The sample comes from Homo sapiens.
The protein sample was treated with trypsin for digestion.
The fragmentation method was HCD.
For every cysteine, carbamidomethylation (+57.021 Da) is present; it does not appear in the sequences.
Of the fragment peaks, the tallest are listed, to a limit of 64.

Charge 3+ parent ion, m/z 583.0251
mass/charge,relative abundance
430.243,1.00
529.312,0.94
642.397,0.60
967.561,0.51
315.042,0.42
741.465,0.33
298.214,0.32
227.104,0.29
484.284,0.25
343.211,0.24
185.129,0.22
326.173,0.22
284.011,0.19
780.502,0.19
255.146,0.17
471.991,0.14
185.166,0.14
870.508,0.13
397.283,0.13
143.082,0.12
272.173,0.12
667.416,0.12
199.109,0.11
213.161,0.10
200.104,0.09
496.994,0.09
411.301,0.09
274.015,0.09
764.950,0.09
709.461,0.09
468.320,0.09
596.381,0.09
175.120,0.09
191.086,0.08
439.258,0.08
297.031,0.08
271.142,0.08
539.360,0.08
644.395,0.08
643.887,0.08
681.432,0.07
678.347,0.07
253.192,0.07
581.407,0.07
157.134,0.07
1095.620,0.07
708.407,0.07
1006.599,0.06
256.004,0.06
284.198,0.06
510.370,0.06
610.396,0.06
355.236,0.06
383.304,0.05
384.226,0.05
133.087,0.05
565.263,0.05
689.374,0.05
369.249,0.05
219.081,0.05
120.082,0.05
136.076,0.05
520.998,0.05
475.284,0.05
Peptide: LALLVAAGAPEVLVSAPR
Certainty: 99%
Mods: none
Mass error: +7.5 ppm
Share of listed intensity explained: 74%
Organism: Homo sapiens
Neutral mass: 1746.053 Da
Interpreted peaks:
430.243,y4
529.312,y5
642.397,y6
967.561,y9
741.465,y7
298.214,b3
227.104,internal PE
484.284,y9 2+
343.211,y3
185.129,b2
326.173,internal PEV
780.502,b9
255.146,y2-NH3
185.166,internal LV-CO
870.508,y8
397.283,internal ALLV
143.082,internal AA
272.173,y2
199.109,internal PE-CO
213.161,internal LV
200.104,internal AAG
411.301,b4
709.461,b8
175.120,y1
439.258,internal PEVL
271.142,internal AAGA
581.407,b6
157.134,a2
1095.620,y11
1006.599,b11
284.198,internal LVA
510.370,b5
355.236,internal LVAA
383.304,a4
475.284,y9-H2O 2+